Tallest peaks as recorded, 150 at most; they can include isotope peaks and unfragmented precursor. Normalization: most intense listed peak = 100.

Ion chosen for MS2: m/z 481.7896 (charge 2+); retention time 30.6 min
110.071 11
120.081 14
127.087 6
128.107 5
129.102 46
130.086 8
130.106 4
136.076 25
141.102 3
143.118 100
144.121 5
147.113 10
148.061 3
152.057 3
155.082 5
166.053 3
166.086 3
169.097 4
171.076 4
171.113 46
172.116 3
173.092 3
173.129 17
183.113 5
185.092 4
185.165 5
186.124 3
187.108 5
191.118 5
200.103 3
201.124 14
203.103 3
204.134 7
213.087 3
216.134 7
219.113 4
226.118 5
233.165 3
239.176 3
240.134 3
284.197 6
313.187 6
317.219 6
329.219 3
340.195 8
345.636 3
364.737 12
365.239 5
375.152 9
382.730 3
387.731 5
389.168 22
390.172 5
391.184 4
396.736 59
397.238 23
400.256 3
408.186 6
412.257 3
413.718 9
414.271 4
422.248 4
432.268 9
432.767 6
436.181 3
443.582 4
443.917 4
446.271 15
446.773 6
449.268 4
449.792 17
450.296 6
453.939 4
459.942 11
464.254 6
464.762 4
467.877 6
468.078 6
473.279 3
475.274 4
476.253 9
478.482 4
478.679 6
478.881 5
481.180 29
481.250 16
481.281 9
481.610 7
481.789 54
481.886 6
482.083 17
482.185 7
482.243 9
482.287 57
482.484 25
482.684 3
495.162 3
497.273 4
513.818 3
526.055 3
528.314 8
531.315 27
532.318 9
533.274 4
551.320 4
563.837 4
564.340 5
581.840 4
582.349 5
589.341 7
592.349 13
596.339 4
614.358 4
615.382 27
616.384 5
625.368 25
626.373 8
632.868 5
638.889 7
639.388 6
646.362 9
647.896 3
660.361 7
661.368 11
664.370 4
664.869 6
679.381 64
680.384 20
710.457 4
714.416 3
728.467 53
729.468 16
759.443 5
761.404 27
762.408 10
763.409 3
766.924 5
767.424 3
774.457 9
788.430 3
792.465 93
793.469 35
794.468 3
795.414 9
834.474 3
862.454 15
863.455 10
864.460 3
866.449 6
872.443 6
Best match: AVLSKM[+15.9949]LGK (almost certain)
PTMs: oxidation on M6 | Chemical formula: C42H79N11O12S | Cleavages seen: 8 of 8 | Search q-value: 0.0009 | From protein: Transcription factor SOX-18 (SOX18, P35713) | Residues: 113-121 | Protein's organism: Homo sapiens | Neutral mass: 961.565 Da | Order not shown by the fragments: none
Identified fragments: 147.113 = y1 +K | 204.134 = y2 +G | 317.219 = y3 +L | 464.254 = y4 +M[+15.9949] | 592.349 = y5 +K | 679.381 = y6 +S | 340.195 = y6(2+) | 792.465 = y7 +L | 396.736 = y7(2+) | 446.271 = y8(2+) +V | 171.113 = b2 +AV | 284.197 = b3 +L | 646.362 = b6 +SKM[+15.9949] | 759.443 = b7 +L | 129.102 = y1-H2O | 130.086 = y1-NH3 | 186.124 = y2-H2O | 187.108 = y2-NH3 | 400.256 = y4-CH4SO | 615.382 = y6-CH4SO | 661.368 = y6-H2O | 728.467 = y7-CH4SO | 774.457 = y7-H2O | 364.737 = y7-CH4SO(2+) | 387.731 = y7-H2O(2+) | 414.271 = y8-CH4SO(2+) | 143.118 = a2 | 449.792 = prec-CH4SO(2+) | 473.279 = prec-NH3(2+) | 481.789 = prec(2+) | 173.129 = int. LS-CO | 183.113 = int. LS-H2O | 201.124 = int. LS | 216.134 = int. SK | 329.219 = int. LSK | 476.253 = int. LSKM[+15.9949] | 130.106 = y1-H2O+i | 144.121 = a2+i | 172.116 = b2+i | 365.239 = y7-CH4SO(2+)+i | 397.238 = y7(2+)+i | 446.773 = y8(2+)+i | 450.296 = prec-CH4SO(2+)+i | 616.384 = y6-CH4SO+i | 680.384 = y6+i | 729.468 = y7-CH4SO+i | 793.469 = y7+i | 794.468 = y7+2i

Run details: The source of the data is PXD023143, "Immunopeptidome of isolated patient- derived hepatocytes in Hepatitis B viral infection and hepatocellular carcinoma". Sample organism: Homo sapiens. Undigested sample; no protease applied. Data were collected with HCD fragmentation on Orbitrap Fusion Lumos.